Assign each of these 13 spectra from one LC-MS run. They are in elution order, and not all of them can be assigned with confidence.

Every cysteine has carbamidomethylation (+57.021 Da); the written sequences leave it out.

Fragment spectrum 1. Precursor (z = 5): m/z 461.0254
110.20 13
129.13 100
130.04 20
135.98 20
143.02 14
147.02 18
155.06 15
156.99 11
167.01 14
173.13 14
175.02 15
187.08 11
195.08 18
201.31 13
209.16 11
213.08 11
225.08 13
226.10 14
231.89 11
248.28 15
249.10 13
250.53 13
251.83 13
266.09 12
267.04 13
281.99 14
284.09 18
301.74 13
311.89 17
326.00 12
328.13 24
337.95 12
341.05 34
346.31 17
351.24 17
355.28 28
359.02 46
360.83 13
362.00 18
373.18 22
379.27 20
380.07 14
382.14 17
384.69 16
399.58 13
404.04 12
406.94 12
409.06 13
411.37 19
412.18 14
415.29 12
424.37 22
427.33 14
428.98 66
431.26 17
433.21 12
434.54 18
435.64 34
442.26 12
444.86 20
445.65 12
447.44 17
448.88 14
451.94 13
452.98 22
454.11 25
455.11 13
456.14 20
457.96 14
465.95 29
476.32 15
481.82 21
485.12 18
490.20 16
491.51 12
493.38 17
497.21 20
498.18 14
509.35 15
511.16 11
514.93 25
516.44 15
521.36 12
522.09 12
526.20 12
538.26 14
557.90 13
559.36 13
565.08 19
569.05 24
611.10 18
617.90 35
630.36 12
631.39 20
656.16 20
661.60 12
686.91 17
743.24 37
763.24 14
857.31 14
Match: LGNQTHQNSSPSGHISSDVAHK (high)
Modifications: none
Mass error: +0.5 ppm
Order not shown by the fragments: L1-S10, P11-I15, S17-D18, V19-A20
Peak annotations: {"147.02": "y1", "267.04": "b3-H2O or y2-NH3", "284.09": "y2", "454.11": "y4", "569.05": "y11^2+ or y5", "617.90": "y12^2+", "656.16": "y6", "743.24": "y7"}

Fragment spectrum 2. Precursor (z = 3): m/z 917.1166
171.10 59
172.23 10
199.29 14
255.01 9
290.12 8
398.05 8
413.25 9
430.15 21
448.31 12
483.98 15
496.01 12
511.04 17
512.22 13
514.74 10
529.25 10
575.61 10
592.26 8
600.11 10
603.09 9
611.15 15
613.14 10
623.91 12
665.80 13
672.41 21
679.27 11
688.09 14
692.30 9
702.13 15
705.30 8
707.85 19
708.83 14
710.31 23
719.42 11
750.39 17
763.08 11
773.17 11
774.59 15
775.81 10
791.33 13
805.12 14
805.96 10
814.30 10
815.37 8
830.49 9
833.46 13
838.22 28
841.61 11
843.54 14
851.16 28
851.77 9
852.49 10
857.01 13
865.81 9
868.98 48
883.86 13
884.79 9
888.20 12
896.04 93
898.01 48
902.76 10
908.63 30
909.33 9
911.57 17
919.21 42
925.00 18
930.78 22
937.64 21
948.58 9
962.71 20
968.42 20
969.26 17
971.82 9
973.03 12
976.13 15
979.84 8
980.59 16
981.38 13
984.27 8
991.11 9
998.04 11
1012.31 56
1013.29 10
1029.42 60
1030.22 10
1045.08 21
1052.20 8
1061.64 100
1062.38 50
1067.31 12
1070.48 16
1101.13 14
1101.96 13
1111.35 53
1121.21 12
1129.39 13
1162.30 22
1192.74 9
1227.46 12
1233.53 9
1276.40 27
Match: VVDNTVVVEGKHEEREDGHGM(+15.99)IQR (fairly high)
Modifications: oxidation on M21
Mass error: +1.1 ppm
Order not shown by the fragments: D3-T5, G10-D17, G18-R24
Peak annotations: {"171.10": "a2", "199.29": "b2", "529.25": "b5", "705.30": "b19-NH3^3+", "814.30": "y7", "898.01": "y15^2+", "962.71": "y16^2+", "968.42": "b17^2+", "1012.31": "y17^2+", "1061.64": "y18^2+", "1111.35": "y19^2+", "1276.40": "y22^2+"}

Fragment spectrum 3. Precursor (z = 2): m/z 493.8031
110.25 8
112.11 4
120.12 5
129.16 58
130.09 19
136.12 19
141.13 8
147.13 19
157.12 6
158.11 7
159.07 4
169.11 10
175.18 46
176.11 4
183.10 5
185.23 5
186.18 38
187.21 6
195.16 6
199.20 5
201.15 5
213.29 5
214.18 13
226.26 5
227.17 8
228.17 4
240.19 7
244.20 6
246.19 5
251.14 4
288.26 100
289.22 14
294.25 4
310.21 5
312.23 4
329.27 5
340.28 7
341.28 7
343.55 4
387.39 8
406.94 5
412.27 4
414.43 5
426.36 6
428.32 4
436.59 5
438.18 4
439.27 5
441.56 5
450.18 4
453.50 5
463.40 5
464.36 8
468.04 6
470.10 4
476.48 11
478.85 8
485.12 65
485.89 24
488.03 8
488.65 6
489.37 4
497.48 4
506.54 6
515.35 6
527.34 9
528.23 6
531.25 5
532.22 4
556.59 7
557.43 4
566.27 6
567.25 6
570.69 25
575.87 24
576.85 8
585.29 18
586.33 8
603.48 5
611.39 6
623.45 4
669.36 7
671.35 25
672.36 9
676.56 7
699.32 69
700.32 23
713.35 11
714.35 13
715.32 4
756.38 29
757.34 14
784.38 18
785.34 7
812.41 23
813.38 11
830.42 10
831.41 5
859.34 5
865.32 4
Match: SSNLLLALR (medium)
Peak annotations: {"147.13": "a2", "175.18": "y1 or b2", "288.26": "y2", "485.12": "prec-H2O^2+", "515.35": "b5", "585.29": "y5", "586.33": "y5 isotope", "611.39": "b6-NH3", "699.32": "b7", "700.32": "b7 isotope", "812.41": "b8 or y7"}

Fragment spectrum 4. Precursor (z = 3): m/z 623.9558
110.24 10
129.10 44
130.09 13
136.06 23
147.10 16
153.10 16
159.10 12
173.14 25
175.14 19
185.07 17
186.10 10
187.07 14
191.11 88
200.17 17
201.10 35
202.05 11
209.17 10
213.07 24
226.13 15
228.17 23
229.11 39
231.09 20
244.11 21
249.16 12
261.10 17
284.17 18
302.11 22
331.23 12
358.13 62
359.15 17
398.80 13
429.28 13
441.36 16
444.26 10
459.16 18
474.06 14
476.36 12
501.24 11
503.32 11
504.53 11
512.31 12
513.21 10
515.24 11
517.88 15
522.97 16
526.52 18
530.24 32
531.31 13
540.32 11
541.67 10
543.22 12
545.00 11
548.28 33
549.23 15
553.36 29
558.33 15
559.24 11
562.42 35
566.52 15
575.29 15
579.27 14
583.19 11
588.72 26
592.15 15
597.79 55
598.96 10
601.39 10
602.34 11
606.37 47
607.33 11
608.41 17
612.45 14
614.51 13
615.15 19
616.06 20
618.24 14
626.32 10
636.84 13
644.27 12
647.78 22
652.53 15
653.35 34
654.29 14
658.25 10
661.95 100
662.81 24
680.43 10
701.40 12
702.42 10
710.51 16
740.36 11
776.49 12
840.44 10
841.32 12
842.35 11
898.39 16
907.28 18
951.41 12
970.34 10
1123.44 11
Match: DKGKYTEETAAQPMETA (high)
Modifications: none
Mass error: -0.3 ppm
Order not shown by the fragments: D1-K2, G3-K4, Y5-E8, T9-A10, M14-E15, T16-A17
Peak annotations: {"136.06": "Y immonium", "173.14": "y2-H2O", "191.11": "y2", "226.13": "b2-H2O", "244.11": "b2", "284.17": "b3-NH3", "429.28": "b4", "476.36": "b8^2+", "530.24": "y5-H2O", "531.31": "y5-H2O isotope", "548.28": "y5", "549.23": "y5 isotope", "562.42": "b10^2+", "597.79": "b11^2+", "618.24": "prec-H2O^3+", "661.95": "b12^2+", "710.51": "b13^2+", "840.44": "b15^2+", "951.41": "b8", "1123.44": "b10"}

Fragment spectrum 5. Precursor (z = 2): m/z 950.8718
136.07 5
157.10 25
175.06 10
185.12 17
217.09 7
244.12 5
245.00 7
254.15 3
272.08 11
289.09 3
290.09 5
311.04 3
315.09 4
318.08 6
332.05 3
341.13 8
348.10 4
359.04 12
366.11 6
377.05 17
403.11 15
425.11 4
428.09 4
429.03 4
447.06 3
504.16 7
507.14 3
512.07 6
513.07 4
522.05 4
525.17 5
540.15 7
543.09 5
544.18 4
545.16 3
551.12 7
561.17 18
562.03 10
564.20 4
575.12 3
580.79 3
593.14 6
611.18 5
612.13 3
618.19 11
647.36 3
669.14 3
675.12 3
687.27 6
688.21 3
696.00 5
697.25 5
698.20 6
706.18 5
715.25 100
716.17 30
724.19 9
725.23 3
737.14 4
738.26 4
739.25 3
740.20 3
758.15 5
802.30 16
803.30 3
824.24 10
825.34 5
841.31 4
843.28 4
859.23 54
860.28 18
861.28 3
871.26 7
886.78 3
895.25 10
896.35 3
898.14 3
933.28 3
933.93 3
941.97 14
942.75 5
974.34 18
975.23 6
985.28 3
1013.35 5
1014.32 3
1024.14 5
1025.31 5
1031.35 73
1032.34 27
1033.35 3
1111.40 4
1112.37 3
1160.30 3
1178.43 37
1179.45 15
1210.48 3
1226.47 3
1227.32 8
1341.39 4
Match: DESDDIDSEASSVCSER (fairly high)
Modifications: only the fixed ones
Mass error: +0.8 ppm
Order not shown by the fragments: D1-E2, D5-I6, S8-E9, S12-V13, C14-E16
Peak annotations: {"157.10": "y1-H2O", "175.06": "y1", "217.09": "a2", "245.00": "b2", "332.05": "b3", "429.03": "b4-H2O", "447.06": "b4", "551.12": "y4", "675.12": "b6", "737.14": "y6", "824.24": "y7", "825.34": "y7 isotope", "859.23": "b8-H2O", "860.28": "b8-H2O isotope", "895.25": "y8", "896.35": "y8 isotope", "941.97": "prec-H2O^2+", "1111.40": "y10", "1112.37": "y10 isotope", "1226.47": "y11"}

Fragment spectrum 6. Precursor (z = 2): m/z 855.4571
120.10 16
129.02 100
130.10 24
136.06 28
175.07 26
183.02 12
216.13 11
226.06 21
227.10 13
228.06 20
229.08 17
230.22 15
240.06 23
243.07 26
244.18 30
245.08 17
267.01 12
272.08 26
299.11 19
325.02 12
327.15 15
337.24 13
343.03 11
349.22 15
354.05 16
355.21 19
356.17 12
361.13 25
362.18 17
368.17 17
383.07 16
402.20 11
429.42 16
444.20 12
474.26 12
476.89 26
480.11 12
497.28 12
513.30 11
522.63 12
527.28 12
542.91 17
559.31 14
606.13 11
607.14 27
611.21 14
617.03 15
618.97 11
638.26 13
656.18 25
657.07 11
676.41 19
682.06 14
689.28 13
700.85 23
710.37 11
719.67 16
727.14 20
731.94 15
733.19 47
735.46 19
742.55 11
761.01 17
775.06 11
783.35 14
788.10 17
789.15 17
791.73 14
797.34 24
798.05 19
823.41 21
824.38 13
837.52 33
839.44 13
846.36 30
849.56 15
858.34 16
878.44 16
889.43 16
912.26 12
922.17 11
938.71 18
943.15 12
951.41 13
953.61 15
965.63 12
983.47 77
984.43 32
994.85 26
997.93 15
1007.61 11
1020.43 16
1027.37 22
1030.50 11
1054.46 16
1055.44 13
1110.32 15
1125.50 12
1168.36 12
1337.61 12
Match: AAALAEEAPPVLSSNAAK (fairly high)
Modifications: none
Mass error: +0.0 ppm
Order not shown by the fragments: A1-L4, A5-E6, L12-K18
Peak annotations: {"129.02": "y1-H2O", "272.08": "y3-NH3", "299.11": "a4", "327.15": "b4", "527.28": "b6", "638.26": "b7-H2O", "656.18": "b7", "657.07": "b7 isotope", "727.14": "b8", "789.15": "y8", "846.36": "prec-H2O^2+", "983.47": "y10", "984.43": "y10 isotope", "1020.43": "b11", "1054.46": "y11", "1055.44": "y11 isotope"}

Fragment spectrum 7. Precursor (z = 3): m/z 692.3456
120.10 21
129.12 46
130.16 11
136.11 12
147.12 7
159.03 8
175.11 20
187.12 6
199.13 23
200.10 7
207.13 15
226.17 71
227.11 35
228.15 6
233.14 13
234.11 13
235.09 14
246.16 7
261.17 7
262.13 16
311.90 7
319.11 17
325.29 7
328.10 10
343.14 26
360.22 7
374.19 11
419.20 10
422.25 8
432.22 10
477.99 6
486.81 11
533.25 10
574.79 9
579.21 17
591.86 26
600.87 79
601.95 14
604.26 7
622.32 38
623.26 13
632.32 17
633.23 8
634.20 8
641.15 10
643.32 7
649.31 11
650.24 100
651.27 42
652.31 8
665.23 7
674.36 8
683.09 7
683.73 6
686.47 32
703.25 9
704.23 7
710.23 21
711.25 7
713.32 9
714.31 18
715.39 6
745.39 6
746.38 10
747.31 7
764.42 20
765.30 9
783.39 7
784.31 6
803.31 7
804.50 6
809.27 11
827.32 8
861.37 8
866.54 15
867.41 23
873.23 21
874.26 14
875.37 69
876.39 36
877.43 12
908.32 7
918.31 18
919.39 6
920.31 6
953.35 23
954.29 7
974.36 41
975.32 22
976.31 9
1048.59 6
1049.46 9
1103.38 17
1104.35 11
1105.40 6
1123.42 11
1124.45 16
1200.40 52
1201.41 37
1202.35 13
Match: EGRPPLPKPETYMCLMR (high)
Modifications: only the fixed ones
Mass error: -0.6 ppm
Order not shown by the fragments: E1-G2, P4-L6, L15-M16
Peak annotations: {"136.11": "Y immonium", "159.03": "a2", "175.11": "y1", "187.12": "b2", "343.14": "b3", "374.19": "b7^2+", "419.20": "y3", "486.81": "b9^2+", "579.21": "y4", "600.87": "y9^2+", "622.32": "a6", "632.32": "b6-H2O", "650.24": "b6", "651.27": "b6 isotope", "665.23": "y10^2+", "674.36": "b12-H2O^2+", "683.73": "b12^2+", "686.47": "prec-H2O^3+", "710.23": "y5", "711.25": "y5 isotope", "713.32": "y11^2+", "873.23": "y6", "874.26": "y6 isotope", "875.37": "b8", "876.39": "b8 isotope", "974.36": "y7", "975.32": "y7 isotope", "1103.38": "y8", "1104.35": "y8 isotope", "1200.40": "y9", "1201.41": "y9 isotope"}

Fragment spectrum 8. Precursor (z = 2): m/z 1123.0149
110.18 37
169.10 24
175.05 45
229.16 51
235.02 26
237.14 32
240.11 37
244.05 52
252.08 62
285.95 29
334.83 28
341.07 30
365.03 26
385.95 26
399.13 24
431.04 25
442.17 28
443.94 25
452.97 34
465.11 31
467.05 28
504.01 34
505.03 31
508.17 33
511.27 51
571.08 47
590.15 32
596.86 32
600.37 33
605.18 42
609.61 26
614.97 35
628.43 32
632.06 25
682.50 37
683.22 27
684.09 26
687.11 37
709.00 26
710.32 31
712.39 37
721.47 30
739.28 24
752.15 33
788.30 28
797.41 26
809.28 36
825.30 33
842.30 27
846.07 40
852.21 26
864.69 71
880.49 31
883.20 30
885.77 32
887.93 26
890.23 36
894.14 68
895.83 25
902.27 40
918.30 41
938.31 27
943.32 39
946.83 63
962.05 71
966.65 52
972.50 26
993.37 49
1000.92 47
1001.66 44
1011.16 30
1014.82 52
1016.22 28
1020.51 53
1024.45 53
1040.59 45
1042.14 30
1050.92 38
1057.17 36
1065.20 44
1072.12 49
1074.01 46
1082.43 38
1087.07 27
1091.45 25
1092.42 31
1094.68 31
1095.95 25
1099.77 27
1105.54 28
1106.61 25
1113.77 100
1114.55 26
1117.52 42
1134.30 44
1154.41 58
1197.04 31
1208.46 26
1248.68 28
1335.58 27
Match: GSDMAHSALGDMETIQQSAAPK (fairly high)
Modifications: none
Mass error: +0.1 ppm
Order not shown by the fragments: S2-E13, T14-A20, P21-K22
Peak annotations: {"110.18": "H immonium", "244.05": "y2", "739.28": "b8-H2O", "842.30": "y8 or a9", "852.21": "b9-H2O", "943.32": "y9", "1094.68": "y21^2+", "1113.77": "prec-H2O^2+"}

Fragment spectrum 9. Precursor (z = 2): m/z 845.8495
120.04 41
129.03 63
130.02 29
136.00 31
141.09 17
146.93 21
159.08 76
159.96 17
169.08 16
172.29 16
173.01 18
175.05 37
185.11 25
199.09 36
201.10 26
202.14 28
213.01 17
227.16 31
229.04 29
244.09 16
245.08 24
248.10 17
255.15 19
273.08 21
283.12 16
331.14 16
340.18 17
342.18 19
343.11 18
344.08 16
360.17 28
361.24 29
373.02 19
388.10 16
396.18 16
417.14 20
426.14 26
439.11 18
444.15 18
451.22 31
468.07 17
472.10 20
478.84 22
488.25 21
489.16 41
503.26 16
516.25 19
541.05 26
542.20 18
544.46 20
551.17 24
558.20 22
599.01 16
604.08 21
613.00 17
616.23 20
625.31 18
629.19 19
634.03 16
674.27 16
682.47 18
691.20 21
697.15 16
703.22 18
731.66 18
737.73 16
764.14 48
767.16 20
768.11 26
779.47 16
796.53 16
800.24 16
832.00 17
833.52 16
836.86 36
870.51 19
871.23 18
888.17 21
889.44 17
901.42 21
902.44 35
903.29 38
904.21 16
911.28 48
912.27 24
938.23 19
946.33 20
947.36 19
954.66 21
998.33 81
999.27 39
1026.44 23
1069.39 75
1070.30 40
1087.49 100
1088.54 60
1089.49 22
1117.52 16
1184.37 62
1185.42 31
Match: ASNSFDASFCDQWR (high)
Modifications: only the fixed ones
Mass error: +0.2 ppm
Order not shown by the fragments: A1-N3
Peak annotations: {"120.04": "F immonium", "141.09": "b2-H2O", "175.05": "y1", "245.08": "a3", "273.08": "b3", "360.17": "b4", "361.24": "y2", "489.16": "y3", "604.08": "b6-H2O or y4", "764.14": "y5", "836.86": "prec-H2O^2+", "911.28": "y6", "912.27": "y6 isotope", "998.33": "y7", "999.27": "y7 isotope", "1069.39": "y8", "1070.30": "y8 isotope", "1087.49": "b10", "1088.54": "b10 isotope", "1184.37": "y9", "1185.42": "y9 isotope"}

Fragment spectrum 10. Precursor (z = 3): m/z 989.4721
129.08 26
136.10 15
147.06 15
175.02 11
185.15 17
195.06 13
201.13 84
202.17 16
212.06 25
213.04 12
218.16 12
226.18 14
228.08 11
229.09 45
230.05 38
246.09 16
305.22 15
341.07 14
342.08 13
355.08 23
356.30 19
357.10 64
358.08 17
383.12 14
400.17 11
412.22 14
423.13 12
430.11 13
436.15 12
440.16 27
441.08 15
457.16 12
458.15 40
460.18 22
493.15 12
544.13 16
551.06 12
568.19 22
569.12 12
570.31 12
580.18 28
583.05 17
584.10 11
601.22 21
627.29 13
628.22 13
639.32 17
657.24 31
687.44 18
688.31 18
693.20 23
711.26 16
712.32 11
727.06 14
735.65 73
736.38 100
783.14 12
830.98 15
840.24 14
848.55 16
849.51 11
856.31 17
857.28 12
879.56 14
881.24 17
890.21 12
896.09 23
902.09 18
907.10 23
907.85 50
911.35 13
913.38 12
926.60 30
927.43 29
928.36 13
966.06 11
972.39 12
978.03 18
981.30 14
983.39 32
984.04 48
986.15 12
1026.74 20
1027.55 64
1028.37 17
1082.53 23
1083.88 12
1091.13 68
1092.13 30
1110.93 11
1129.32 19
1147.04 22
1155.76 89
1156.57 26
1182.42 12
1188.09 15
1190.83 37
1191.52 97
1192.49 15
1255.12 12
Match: DLQTQAEQSNRPQPPFSDAYISGMSAK (high)
Modifications: none
Mass error: +2.3 ppm
Order not shown by the fragments: D1-L2, Q8-N10, P12-Q13, P15-D18
Peak annotations: {"129.08": "y1-H2O", "136.10": "Y immonium", "147.06": "y1", "201.13": "a2", "218.16": "y2", "229.09": "b2", "305.22": "y3", "357.10": "b3", "358.08": "b3 isotope", "436.15": "y4", "440.16": "b4-H2O", "458.15": "b4", "493.15": "y5", "568.19": "b5-H2O", "580.18": "y6", "657.24": "b6", "687.44": "y13^2+", "693.20": "y7", "735.65": "y14^2+", "848.55": "y16^2+", "856.31": "y8", "857.28": "y8 isotope", "926.60": "y17^2+", "927.43": "y9", "928.36": "y9 isotope", "1091.13": "y20^2+", "1155.76": "y21^2+", "1191.52": "y22^2+", "1255.12": "y23^2+"}

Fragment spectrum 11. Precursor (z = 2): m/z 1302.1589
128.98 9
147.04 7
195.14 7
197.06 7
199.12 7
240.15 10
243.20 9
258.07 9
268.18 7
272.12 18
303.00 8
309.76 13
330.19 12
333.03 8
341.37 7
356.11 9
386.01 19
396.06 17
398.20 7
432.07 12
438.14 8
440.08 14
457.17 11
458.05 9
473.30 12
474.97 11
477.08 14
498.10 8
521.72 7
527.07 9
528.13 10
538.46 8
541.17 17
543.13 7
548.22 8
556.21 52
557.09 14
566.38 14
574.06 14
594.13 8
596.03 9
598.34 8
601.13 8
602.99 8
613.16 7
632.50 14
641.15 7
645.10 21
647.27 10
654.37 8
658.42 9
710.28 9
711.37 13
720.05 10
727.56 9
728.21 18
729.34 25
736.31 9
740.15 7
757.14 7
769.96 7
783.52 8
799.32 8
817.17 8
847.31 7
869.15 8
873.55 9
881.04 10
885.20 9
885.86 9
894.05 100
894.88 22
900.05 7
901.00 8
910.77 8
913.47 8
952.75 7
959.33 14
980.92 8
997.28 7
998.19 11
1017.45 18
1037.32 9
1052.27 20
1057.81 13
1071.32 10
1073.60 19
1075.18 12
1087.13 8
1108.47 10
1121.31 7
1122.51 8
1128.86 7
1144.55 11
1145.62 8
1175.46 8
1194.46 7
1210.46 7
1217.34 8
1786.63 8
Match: (-17.03)-QLYSVATAPPGTAVAAASGGSSGAYIPR (fairly high)
Modifications: cyclisation to pyroglutamate on the N-terminus
Mass error: +0.2 ppm
Order not shown by the fragments: Q1-Y3, T7-A8, P9-A16, A17-A24, Y25-I26, P27-R28
Peak annotations: {"197.06": "a2", "272.12": "y2", "457.17": "b4-H2O", "474.97": "b4", "548.22": "y4", "556.21": "b5-H2O", "574.06": "b5", "601.13": "y5-H2O", "645.10": "b6", "728.21": "b7-H2O", "729.34": "b7-NH3", "799.32": "b8-H2O", "817.17": "b8", "894.05": "y20^2+", "1108.47": "y25^2+", "1122.51": "y12", "1175.46": "y13-H2O", "1786.63": "y20"}

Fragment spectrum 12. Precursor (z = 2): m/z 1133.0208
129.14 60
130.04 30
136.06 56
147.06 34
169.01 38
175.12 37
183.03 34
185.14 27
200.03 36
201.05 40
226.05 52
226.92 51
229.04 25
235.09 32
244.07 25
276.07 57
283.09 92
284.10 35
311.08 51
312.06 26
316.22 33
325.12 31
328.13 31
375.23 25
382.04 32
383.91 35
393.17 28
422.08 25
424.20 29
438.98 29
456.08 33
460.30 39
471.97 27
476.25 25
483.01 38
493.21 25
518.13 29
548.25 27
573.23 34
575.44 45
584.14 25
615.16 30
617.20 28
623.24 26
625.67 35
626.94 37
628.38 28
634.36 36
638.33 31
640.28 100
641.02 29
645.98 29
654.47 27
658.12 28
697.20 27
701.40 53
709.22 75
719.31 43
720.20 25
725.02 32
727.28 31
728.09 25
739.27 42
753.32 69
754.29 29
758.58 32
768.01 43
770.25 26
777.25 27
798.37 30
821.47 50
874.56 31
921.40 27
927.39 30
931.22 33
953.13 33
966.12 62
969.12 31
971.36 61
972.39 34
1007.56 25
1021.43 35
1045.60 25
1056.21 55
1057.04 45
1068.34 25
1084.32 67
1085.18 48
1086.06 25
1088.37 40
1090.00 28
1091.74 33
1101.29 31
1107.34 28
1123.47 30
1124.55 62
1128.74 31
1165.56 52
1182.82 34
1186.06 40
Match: YFQSGGSPEEVISMLSENYK (high)
Modifications: none
Mass error: -1.6 ppm
Order not shown by the fragments: Y1-F2, Q3-S7, P8-I12, S13-M14, S16-E17, N18-Y19
Peak annotations: {"147.06": "y1", "283.09": "a2", "311.08": "b2", "422.08": "b3-NH3", "424.20": "y3", "623.24": "b6-NH3 or y5-NH3", "640.28": "y5", "709.22": "b7-H2O", "727.28": "b7", "753.32": "y6", "754.29": "y6 isotope", "971.36": "y8", "972.39": "y8 isotope"}

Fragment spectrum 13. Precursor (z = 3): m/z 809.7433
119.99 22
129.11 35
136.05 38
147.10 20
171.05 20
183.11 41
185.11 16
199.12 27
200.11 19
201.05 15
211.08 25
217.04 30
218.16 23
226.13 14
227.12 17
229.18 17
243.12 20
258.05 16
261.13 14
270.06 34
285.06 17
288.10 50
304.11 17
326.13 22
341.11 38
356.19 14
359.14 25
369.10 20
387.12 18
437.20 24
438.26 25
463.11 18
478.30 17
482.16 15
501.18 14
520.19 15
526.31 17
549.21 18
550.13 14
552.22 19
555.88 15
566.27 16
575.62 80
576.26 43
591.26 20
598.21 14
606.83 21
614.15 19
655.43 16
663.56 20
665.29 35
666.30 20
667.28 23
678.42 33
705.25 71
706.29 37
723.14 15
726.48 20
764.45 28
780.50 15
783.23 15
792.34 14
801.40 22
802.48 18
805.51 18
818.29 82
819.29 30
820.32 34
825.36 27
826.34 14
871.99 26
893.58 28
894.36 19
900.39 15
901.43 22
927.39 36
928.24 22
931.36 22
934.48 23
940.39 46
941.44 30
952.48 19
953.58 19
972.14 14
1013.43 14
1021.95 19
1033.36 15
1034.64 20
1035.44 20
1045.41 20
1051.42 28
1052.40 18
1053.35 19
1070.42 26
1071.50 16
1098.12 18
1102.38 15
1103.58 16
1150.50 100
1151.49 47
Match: TDAAALLHTFGNLGNIINASEER (high)
Modifications: none
Mass error: -4.5 ppm
Order not shown by the fragments: T1-D2, A5-G11, S20-E21, E22-R23
Peak annotations: {"119.99": "F immonium", "217.04": "b2", "270.06": "b3-H2O", "288.10": "b3", "304.11": "y2", "341.11": "b4-H2O", "359.14": "b4", "520.19": "y4", "591.26": "y5", "606.83": "b12^2+", "663.56": "b13^2+", "665.29": "y12^2+", "705.25": "y6", "706.29": "y6 isotope", "805.51": "b16^2+", "818.29": "y7", "819.29": "y7 isotope", "931.36": "y8", "1045.41": "y9", "1102.38": "y10"}

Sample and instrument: Organisms in this study: Drosophila melanogaster and Homo sapiens. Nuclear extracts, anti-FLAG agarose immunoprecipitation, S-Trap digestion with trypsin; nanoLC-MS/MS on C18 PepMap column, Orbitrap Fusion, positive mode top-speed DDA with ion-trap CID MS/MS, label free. Sample details: strain: S2. The digesting enzyme was trypsin. Acquisition was done on Orbitrap Fusion. Fragments were measured at unit resolution, so match them within 0.5 m/z.